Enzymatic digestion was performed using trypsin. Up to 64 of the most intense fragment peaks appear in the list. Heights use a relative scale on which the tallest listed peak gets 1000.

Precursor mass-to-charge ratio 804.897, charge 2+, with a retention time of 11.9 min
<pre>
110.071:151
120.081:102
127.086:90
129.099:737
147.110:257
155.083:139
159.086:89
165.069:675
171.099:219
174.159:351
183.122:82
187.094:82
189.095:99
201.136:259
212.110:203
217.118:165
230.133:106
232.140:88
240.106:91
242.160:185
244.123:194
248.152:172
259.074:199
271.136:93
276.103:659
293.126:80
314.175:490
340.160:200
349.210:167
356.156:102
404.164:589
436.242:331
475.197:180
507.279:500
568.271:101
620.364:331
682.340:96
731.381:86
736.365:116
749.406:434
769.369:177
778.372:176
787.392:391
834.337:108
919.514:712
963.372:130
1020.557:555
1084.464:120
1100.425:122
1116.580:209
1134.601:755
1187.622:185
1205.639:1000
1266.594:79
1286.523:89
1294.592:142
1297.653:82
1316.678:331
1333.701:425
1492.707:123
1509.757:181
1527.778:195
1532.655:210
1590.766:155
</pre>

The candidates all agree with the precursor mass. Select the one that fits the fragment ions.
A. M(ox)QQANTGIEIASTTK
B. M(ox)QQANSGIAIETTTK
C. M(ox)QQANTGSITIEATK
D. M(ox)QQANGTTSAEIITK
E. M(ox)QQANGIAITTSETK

Result: A, M(ox)QQANTGIEIASTTK. b and y ions that find a matching peak: 14 for A, 10 for B, 11 for C, 9 for D and 9 for E.

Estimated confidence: firm
Fragment matches: 349.210 [y3 +TTK] | 436.242 [y4 +S] | 507.279 [y5 +A] | 620.364 [y6 +I] | 749.406 [y7 +E] | 919.514 [y9 +GI] | 1020.557 [y10 +T] | 1134.601 [y11 +N] | 1205.639 [y12 +A] | 1333.701 [y13 +Q] | 731.381 [y14++ +Q] | 276.103 [b2 +M(ox)Q] | 404.164 [b3 +Q] | 475.197 [b4 +A] | 1116.580 [y11-H2O] | 1187.622 [y12-H2O] | 1316.678 [y13-NH3] | 259.074 [b2-NH3] | 340.160 [b3-CH4SO]